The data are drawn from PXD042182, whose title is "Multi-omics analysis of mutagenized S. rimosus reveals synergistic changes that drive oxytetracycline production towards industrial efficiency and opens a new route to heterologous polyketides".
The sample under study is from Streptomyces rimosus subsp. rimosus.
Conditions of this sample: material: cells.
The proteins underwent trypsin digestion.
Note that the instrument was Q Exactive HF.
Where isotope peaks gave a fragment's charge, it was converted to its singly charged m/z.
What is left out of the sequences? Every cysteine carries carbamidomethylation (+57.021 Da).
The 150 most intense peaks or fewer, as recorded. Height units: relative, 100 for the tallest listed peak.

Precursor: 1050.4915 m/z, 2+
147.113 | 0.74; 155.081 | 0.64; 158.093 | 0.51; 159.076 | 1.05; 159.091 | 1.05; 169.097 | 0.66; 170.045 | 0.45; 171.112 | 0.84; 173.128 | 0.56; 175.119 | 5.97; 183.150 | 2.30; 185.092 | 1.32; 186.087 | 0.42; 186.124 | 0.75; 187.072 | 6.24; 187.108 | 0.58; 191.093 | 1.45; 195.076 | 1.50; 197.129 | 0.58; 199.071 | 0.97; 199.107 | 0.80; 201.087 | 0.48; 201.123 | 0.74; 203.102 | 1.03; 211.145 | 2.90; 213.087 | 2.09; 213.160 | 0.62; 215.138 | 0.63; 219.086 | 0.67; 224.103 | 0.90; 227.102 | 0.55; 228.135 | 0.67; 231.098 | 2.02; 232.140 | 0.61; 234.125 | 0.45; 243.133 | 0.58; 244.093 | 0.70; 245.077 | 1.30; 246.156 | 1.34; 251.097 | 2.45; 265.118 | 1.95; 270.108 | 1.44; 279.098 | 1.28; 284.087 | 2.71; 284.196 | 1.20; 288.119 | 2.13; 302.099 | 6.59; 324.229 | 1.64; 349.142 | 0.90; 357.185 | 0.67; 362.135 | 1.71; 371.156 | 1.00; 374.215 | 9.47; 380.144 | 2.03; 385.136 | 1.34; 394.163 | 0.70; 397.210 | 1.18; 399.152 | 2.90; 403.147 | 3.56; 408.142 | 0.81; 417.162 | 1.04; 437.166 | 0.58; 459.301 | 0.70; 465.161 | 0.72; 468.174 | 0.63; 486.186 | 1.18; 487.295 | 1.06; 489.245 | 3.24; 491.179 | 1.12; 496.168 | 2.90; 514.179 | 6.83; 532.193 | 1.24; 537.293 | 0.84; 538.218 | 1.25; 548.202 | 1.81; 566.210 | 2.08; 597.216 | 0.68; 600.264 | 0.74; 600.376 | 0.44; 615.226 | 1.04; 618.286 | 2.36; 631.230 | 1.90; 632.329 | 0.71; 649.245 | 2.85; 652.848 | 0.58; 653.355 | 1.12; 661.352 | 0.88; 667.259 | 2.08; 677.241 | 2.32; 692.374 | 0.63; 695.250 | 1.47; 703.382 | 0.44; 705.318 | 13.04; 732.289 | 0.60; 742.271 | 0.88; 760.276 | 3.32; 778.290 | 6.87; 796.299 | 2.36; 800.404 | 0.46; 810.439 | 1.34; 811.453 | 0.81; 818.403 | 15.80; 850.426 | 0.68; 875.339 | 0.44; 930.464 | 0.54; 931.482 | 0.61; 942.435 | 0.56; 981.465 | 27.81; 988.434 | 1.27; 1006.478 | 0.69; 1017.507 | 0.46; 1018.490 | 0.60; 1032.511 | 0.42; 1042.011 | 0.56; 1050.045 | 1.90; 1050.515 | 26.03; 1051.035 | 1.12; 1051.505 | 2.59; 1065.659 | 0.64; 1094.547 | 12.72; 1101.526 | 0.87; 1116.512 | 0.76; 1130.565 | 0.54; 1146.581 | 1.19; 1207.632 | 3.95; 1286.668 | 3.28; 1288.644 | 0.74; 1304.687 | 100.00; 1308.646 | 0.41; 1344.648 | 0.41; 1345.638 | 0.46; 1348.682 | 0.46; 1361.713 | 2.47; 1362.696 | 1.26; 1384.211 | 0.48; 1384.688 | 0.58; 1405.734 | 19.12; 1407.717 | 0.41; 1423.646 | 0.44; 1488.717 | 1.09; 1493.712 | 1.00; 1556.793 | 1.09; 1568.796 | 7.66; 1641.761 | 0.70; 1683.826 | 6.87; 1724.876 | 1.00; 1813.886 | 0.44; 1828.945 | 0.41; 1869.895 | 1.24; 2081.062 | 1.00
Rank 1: ETGEDYTPLLYLSEDQAR, 0.99
Elemental formula: C91H138N22O35
Monoisotopic mass: 2098.9695 Da
Precursor error: -0.5 ppm
Neutral mass: 2098.968 Da
Interpreted peaks: 158.093 -> y1-17 | 159.076 -> internal TG | 171.112 -> internal TP-28 | 173.128 -> internal LS-28 | 175.119 -> y1 | 183.150 -> internal PL-28 | 187.072 -> internal GE | 199.107 -> internal TP | 201.123 -> internal LS | 203.102 -> a2 | 211.145 -> internal PL | 213.087 -> b2-18 | 231.098 -> b2 | 244.093 -> internal DQ | 245.077 -> internal ED | 246.156 -> y2 | 265.118 -> internal YT | 270.108 -> b3-18 | 279.098 -> internal DY | 284.087 -> internal GED-18 | 288.119 -> b3 | 302.099 -> internal GED | 324.229 -> internal PLL | 357.185 -> y3-17 | 362.135 -> internal DYT-18 | 374.215 -> y3 | 380.144 -> internal DYT | 399.152 -> b4-18 | 403.147 -> internal TGED | 408.142 -> internal EDY | 417.162 -> b4 | 465.161 -> internal GEDY | 487.295 -> internal PLLY | 489.245 -> y4 | 514.179 -> b5-18 | 532.193 -> b5 | 600.376 -> internal PLLYL | 618.286 -> y5 | 652.848 -> y11^2+ | 667.259 -> a6 | 677.241 -> b6-18 | 695.250 -> b6 | 705.318 -> y6 | 778.290 -> b7-18 | 796.299 -> b7 | 818.403 -> y7 | 875.339 -> b8-18 | 981.465 -> y8 | 988.434 -> b9-18 | 1094.547 -> y9 | 1207.632 -> y10 | 1286.668 -> y11-18 | 1304.687 -> y11 | 1405.734 -> y12 | 1568.796 -> y13 | 1683.826 -> y14 | 1869.895 -> y16